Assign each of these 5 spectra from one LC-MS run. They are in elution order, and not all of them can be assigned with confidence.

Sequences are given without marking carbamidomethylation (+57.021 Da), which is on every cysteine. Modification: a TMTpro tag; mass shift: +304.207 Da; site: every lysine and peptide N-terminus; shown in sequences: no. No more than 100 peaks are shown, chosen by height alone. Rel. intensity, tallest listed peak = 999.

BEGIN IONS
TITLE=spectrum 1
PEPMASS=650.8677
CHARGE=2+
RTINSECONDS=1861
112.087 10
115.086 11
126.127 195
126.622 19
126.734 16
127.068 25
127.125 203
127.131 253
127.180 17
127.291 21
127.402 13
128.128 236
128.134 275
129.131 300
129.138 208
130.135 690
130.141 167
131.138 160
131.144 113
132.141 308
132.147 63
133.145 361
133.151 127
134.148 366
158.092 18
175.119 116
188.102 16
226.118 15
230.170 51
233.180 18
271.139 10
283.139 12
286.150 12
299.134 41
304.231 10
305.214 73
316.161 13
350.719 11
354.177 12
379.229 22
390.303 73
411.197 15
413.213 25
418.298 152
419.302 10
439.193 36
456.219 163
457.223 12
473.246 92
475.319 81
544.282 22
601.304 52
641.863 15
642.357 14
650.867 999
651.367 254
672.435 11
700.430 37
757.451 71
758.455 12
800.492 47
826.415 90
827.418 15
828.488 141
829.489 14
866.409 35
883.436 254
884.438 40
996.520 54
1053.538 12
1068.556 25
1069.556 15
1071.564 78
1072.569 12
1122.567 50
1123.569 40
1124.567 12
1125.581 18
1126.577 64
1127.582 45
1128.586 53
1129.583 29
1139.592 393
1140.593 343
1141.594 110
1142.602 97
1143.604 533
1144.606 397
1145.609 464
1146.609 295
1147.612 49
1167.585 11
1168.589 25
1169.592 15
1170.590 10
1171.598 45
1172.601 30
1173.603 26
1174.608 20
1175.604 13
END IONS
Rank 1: LGPQGAP[Oxidation]GQR
Est. probability: 75%
Not ruled out: none
Identified fragments:
650.867: precursor^2
130.135: tag reporter
134.148: tag reporter
133.145: tag reporter
132.141: tag reporter
129.131: tag reporter
128.134: tag reporter
883.436: y9
651.367: precursor^2 isotope
127.131: tag reporter
128.128: tag reporter
129.138: tag reporter
127.125: tag reporter
126.127: tag reporter
130.141: tag reporter
456.219: y4-NH3
131.138: tag reporter
418.298: b1
828.488: b6
133.151: tag reporter
175.119: y1
131.144: tag reporter
473.246: y4
826.415: y8
475.319: b2
305.214: tag ion
390.303: a1
757.451: b5
132.147: tag reporter
601.304: y6
800.492: a6
299.134: int. P[Oxidation]GQ
884.438: y9 isotope
700.430: b4
866.409: y9-NH3
544.282: y5
158.092: y1-NH3
641.863: precursor-H2O^2
827.418: y8 isotope
829.489: b6 isotope
354.177: int. PQGA
286.150: y2-NH3
758.455: b5 isotope
457.223: y4-NH3 isotope
283.139: int. GPQ
672.435: a4
419.302: b1 isotope
112.087: imm(R-NH3)

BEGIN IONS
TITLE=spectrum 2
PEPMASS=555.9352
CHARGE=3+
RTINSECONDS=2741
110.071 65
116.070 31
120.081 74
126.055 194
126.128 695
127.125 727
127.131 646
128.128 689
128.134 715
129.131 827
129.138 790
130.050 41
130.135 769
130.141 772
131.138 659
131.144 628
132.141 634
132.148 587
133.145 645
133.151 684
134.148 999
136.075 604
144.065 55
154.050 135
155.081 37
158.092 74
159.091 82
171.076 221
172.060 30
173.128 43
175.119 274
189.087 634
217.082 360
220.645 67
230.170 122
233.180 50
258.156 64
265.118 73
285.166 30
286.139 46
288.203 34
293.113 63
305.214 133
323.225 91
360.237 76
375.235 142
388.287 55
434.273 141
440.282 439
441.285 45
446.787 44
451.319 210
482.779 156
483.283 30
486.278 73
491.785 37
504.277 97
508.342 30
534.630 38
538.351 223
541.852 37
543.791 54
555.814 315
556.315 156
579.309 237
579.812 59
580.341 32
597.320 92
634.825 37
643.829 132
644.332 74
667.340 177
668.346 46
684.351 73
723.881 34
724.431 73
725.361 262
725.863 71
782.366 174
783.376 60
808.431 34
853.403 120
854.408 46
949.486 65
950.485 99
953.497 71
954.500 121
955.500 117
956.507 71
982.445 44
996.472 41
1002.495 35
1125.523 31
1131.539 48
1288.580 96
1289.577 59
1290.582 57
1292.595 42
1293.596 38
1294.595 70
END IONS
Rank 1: SEYQ[Deamidated]ADYESLR
Est. probability: 85%
Not ruled out: none
Theoretical neutral mass: 1664.7854 Da; Taxon: Homo sapiens
Identified fragments:
134.148: tag reporter
129.131: tag reporter
129.138: tag reporter
130.141: tag reporter
130.135: tag reporter
127.125: tag reporter
128.134: tag reporter
126.128: tag reporter
128.128: tag reporter
133.151: tag reporter
131.138: tag reporter
127.131: tag reporter
133.145: tag reporter
132.141: tag reporter
131.144: tag reporter
136.075: imm(Y)
132.148: tag reporter
175.119: y1
667.340: y5
782.366: y6
375.235: y3
305.214: tag ion
853.403: y7
504.277: y4
158.092: y1-NH3
684.351: b3
783.376: y6 isotope
854.408: y7 isotope
668.346: y5 isotope
982.445: y8
288.203: y2

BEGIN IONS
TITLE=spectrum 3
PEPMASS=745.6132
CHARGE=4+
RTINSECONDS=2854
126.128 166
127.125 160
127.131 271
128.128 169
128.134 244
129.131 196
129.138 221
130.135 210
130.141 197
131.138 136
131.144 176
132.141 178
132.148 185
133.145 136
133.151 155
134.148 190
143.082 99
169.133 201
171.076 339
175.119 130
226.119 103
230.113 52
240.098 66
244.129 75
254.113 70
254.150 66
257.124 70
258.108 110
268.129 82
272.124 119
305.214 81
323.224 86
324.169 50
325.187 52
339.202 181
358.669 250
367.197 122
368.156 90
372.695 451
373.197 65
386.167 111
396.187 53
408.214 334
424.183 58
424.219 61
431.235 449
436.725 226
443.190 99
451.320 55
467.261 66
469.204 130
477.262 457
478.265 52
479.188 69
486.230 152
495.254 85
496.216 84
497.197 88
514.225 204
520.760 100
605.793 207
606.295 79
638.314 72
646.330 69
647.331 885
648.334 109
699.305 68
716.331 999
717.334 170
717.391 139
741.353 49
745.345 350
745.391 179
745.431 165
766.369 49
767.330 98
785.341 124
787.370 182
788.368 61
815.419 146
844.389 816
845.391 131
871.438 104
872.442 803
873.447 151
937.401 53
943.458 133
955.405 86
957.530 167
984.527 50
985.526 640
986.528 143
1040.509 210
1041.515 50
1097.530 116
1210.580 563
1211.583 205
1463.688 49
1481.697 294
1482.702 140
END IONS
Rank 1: GDP[Oxidation]GPAGLP[Oxidation]GSQGAP[Oxidation]GTP[Oxidation]GPVGAP[Oxidation]GDAGQR
Est. probability: 75%
Not ruled out: none
Identified fragments:
716.331: y7
647.331: b4
844.389: y9
872.442: b7
985.526: b8
1210.580: y13
477.262: b2
431.235: y4
171.076: int. P[Oxidation]G
1481.697: y16
127.131: tag reporter
358.669: y7^2
128.134: tag reporter
129.138: tag reporter
1040.509: y11
130.135: tag reporter
605.793: y13^2
1211.583: y13 isotope
514.225: int. P[Oxidation]GSQGA
130.141: tag reporter
129.131: tag reporter
134.148: tag reporter
132.148: tag reporter
787.370: y8
339.202: int. PAGL
132.141: tag reporter
131.144: tag reporter
717.334: y7 isotope
128.128: tag reporter
957.530: a8
126.128: tag reporter
127.125: tag reporter
133.151: tag reporter
873.447: b7 isotope
815.419: b6
986.528: b8 isotope
1482.702: y16 isotope
133.145: tag reporter
131.138: tag reporter
943.458: y10
845.391: y9 isotope
175.119: y1
367.197: int. P[Oxidation]GPV
272.124: int. P[Oxidation]GT
1097.530: y12
386.167: int. P[Oxidation]GSQ
258.108: int. P[Oxidation]GS
648.334: b4 isotope
226.119: int. GPA
520.760: y11^2
443.190: int. P[Oxidation]GSQG
143.082: int. P[Oxidation]G-CO
495.254: int. P[Oxidation]GPVGA
268.129: int. P[Oxidation]GP
305.214: tag ion
606.295: y13^2 isotope
254.113: int. P[Oxidation]GT-H2O
257.124: int. QGA
699.305: y7-NH3
254.150: int. GPV
240.098: int. P[Oxidation]GS-H2O
424.219: int. P[Oxidation]GPVG
788.368: y8 isotope
396.187: int. P[Oxidation]GPAG
325.187: int. PVGA
478.265: b2 isotope
1041.515: y11 isotope
741.353: y16^2
1463.688: y16-H2O

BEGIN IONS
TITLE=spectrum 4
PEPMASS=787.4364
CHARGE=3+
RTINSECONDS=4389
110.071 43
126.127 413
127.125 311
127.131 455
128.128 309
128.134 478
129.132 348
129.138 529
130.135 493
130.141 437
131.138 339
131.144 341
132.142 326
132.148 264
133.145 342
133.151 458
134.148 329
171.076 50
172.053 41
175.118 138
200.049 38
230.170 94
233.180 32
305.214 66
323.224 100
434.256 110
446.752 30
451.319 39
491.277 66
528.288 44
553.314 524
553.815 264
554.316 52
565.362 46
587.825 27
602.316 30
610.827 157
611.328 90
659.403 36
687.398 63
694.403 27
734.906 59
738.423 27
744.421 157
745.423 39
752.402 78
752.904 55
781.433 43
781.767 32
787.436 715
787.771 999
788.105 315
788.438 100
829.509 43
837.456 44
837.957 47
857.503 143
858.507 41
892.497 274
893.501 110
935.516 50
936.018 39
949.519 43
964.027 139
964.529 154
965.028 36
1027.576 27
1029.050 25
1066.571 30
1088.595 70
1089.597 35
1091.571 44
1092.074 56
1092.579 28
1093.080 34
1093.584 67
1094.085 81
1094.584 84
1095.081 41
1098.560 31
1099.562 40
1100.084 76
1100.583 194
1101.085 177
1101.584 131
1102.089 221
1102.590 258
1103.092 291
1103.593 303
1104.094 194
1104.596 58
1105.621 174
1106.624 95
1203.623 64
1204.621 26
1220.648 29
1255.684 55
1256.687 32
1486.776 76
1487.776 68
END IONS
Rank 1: EGPVGLP[Oxidation]GIDGRPGPIGPAGAR
Est. probability: 75%
Not ruled out: none
Identified fragments:
787.771: precursor^3 isotope
787.436: precursor^3
129.138: tag reporter
553.314: y12^2
130.135: tag reporter
128.134: tag reporter
133.151: tag reporter
127.131: tag reporter
130.141: tag reporter
126.127: tag reporter
129.132: tag reporter
133.145: tag reporter
131.144: tag reporter
131.138: tag reporter
134.148: tag reporter
132.142: tag reporter
788.105: precursor^3 2nd isotope
127.125: tag reporter
128.128: tag reporter
892.497: y10
132.148: tag reporter
553.815: y12^2 isotope
1105.621: y12
610.827: y13^2
744.421: b5
964.529: y21^2 isotope
857.503: b6
964.027: y21^2
175.118: y1
434.256: b1
893.501: y10 isotope
788.438: precursor^3 3rd isotope
1106.624: y12 isotope
611.328: y13^2 isotope
752.402: y16^2
1486.776: y16-NH3
1088.595: y12-NH3
1487.776: y16-NH3 isotope
491.277: b2
305.214: tag ion
1203.623: y13-NH3
687.398: b4
734.906: b12^2
1255.684: b10
752.904: y16^2 isotope
554.316: y12^2 2nd isotope
935.516: y20^2
171.076: int. P[Oxidation]G
837.957: y18^2 isotope
528.288: y6
837.456: y18^2
781.433: precursor-H2O^3
829.509: a6
858.507: b6 isotope
745.423: b5 isotope
936.018: y20^2 isotope
659.403: a4
965.028: y21^2 2nd isotope
1089.597: y12-NH3 isotope
781.767: precursor-H2O^3 isotope
1256.687: b10 isotope
602.316: y13-NH3^2
446.752: y10^2
1220.648: y13
1027.576: b8
738.423: y8
1204.621: y13-NH3 isotope

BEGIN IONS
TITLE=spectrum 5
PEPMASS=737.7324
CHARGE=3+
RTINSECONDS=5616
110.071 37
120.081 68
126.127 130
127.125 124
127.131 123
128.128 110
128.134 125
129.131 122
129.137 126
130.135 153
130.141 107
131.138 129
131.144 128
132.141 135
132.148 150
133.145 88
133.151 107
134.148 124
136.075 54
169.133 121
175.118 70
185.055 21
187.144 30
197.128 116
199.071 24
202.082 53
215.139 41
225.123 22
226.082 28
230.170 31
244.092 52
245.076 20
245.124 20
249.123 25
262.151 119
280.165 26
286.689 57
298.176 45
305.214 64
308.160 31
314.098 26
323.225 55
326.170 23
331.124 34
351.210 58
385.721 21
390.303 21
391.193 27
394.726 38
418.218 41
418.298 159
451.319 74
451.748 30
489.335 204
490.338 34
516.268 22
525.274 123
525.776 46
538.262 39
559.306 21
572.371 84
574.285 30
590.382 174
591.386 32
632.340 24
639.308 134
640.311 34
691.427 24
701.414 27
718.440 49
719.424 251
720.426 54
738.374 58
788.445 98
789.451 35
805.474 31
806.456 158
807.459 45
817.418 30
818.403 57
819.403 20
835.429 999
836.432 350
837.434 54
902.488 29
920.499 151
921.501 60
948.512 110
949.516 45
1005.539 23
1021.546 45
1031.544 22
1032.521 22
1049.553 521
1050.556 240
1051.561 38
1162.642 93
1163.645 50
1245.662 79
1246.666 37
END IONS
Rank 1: LATQ[Deamidated]SNEITIPVTFESR
Est. probability: 98%
Not ruled out: none
Theoretical neutral mass: 2210.1755 Da; Taxon: Homo sapiens
Identified fragments:
835.429: y7
836.432: y7 isotope
719.424: b4
489.335: b2
590.382: b3
418.298: b1
806.456: b5
130.135: tag reporter
920.499: b6
132.148: tag reporter
132.141: tag reporter
639.308: y5
126.127: tag reporter
131.138: tag reporter
131.144: tag reporter
129.137: tag reporter
128.134: tag reporter
127.125: tag reporter
134.148: tag reporter
127.131: tag reporter
129.131: tag reporter
169.133: int. PV-CO
262.151: y2
197.128: int. PV
128.128: tag reporter
948.512: y8
130.141: tag reporter
133.151: tag reporter
788.445: b5-H2O
133.145: tag reporter
572.371: b3-H2O
1245.662: b9-H2O
175.118: y1
120.081: imm(F)
305.214: tag ion
921.501: b6 isotope
818.403: y7-NH3
720.426: b4 isotope
837.434: y7 2nd isotope
202.082: int. SN
244.092: int. NE
949.516: y8 isotope
298.176: int. PVT
807.459: b5 isotope
215.139: int. IT
418.218: y7^2
538.262: y4
1246.666: b9-H2O isotope
789.451: b5-H2O isotope
490.338: b2 isotope
331.124: int. Q[Deamidated]SN
640.311: y5 isotope
591.386: b3 isotope
187.144: int. IT-CO
574.285: int. PVTFE
817.418: y7-H2O
902.488: b6-H2O
226.082: int. NE-H2O
701.414: b4-H2O
391.193: y3
280.165: int. PVT-H2O
249.123: int. TF
691.427: a4
1032.521: b7-NH3
390.303: a1
819.403: y7-NH3 isotope
245.124: y2-NH3

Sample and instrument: organism=Homo sapiens. Peptides were produced with trypsin as the protease. Precursors were fragmented using HCD; instrument: Orbitrap Exploris 480.